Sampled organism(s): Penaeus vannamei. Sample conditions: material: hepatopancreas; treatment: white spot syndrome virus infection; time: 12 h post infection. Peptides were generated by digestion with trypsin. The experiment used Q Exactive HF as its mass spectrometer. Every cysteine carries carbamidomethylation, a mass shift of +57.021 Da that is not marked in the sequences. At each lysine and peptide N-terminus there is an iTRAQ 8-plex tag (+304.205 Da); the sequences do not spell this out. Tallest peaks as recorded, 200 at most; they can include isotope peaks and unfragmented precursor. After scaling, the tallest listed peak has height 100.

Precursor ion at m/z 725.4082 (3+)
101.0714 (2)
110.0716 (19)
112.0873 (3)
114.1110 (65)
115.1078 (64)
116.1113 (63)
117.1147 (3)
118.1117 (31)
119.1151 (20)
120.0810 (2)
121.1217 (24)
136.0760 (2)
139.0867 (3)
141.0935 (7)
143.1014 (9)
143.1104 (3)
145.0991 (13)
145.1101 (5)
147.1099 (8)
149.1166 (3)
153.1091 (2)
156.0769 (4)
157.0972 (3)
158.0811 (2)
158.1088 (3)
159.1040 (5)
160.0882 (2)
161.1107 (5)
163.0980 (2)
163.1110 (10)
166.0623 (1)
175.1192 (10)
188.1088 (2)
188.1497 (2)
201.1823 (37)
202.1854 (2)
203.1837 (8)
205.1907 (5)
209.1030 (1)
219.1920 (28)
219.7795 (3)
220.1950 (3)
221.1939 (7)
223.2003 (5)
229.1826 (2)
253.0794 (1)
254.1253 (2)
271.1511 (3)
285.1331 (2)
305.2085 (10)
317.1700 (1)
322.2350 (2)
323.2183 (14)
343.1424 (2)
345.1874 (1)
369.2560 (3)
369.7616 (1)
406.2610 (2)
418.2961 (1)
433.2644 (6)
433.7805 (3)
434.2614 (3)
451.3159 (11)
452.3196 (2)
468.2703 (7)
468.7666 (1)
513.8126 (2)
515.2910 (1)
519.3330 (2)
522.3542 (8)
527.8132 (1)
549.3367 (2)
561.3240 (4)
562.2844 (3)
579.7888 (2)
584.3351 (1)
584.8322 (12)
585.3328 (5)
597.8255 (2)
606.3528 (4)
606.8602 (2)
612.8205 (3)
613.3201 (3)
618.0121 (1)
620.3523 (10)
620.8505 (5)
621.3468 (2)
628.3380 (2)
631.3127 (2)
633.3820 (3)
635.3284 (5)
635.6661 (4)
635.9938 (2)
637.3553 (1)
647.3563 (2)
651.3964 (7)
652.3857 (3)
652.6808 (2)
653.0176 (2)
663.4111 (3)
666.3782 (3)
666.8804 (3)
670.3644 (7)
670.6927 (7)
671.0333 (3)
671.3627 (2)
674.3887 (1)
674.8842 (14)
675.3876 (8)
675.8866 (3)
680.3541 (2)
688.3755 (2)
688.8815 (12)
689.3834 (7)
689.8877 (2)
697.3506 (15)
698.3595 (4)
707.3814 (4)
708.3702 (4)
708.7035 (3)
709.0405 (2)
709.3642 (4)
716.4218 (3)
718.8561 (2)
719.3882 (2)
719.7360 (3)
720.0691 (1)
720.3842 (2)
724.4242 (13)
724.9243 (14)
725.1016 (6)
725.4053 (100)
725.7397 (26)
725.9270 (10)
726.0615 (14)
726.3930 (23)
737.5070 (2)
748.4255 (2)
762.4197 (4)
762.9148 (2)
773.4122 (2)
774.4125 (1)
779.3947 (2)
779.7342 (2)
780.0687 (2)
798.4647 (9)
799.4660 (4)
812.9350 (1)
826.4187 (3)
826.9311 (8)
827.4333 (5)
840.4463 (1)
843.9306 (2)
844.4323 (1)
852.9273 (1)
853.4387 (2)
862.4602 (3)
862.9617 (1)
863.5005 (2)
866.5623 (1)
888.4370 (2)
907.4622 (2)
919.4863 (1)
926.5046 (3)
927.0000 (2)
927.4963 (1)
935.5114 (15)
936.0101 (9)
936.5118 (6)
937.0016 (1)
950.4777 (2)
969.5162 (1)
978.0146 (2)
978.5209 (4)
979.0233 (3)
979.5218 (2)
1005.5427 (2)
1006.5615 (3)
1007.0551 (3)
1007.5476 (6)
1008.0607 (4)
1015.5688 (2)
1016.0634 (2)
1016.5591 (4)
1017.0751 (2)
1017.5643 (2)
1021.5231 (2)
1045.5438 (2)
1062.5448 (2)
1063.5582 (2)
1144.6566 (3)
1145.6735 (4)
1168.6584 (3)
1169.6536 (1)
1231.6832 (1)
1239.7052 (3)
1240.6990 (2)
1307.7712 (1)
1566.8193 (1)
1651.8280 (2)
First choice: KEGMNAHFEAK (99%)
Mods: only the fixed ones | Theoretical neutral mass: 2173.2082 Da | Explained intensity: 49% | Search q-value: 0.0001 | Measured neutral mass: 2173.203 Da | Residues whose order the peaks leave open: G3-M4
Fragment assignments: 110.0716 -> Imm-H; 114.1110 -> reporter; 115.1078 -> reporter; 116.1113 -> reporter; 117.1147 -> reporter; 118.1117 -> reporter; 119.1151 -> reporter; 121.1217 -> reporter; 369.2560 -> b1++; 369.7616 -> b1++ 13C; 433.7805 -> b2++; 451.3159 -> y1; 452.3196 -> y1 13C; 468.2703 -> y5++; 522.3542 -> y2; 527.8132 -> b4++; 584.8322 -> b5++; 585.3328 -> b5++ 13C; 620.3523 -> b6++; 620.8505 -> b6++ 13C; 621.3468 -> b6++ 13C2; 633.3820 -> y3-H2O; 651.3964 -> y3; 688.8815 -> b7++; 689.3834 -> b7++ 13C; 689.8877 -> b7++ 13C2; 719.7360 -> precursor-NH3+++; 720.0691 -> precursor-NH3+++ 13C; 725.4053 -> precursor+++; 725.7397 -> precursor+++ 13C; 737.5070 -> b1; 762.4197 -> b8++; 762.9148 -> b8++ 13C; 798.4647 -> y4; 799.4660 -> y4 13C; 826.9311 -> b9++; 827.4333 -> b9++ 13C; 853.4387 -> b10-H2O++; 862.4602 -> b10++; 862.9617 -> b10++ 13C; 866.5623 -> b2; 935.5114 -> y5; 936.5118 -> y5 13C; 1006.5615 -> y6; 1168.6584 -> b5; 1169.6536 -> b5 13C; 1239.7052 -> b6; 1240.6990 -> b6 13C